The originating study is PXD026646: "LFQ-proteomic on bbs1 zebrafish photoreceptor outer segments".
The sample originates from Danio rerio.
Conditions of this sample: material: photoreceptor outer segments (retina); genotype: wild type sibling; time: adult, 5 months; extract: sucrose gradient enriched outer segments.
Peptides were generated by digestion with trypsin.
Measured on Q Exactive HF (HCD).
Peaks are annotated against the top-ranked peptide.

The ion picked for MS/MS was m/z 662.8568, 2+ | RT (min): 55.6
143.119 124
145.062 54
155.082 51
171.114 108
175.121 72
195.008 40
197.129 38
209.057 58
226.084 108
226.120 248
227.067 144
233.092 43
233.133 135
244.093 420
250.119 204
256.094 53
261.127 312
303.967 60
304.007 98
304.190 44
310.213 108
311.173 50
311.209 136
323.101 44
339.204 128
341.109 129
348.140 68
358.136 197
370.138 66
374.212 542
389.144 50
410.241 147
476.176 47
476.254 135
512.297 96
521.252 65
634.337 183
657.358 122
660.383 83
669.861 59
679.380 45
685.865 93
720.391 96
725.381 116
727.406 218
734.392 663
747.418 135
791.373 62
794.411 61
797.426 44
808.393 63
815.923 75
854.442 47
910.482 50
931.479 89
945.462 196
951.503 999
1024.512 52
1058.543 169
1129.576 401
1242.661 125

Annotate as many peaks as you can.
951.503 [y9] | 374.212 [b3] | 261.127 [b2] | 233.133 [a2] | 476.254 [y9²⁺] | 310.213 [b3-CH4SO] | 512.297 [y4] | 175.121 [y1] | 854.442 [y8] | 797.426 [y7] | 197.129 [b2-CH4SO]

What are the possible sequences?
M[Oxidation]LIPGGIDVHTR (99%)
Likely also present: AVENYLIQM[Oxidation]AR [z=2] - 171.114 [b2] | 521.252 [y4] | 634.337 [y5] | 747.418 [y6] | 910.482 [y7]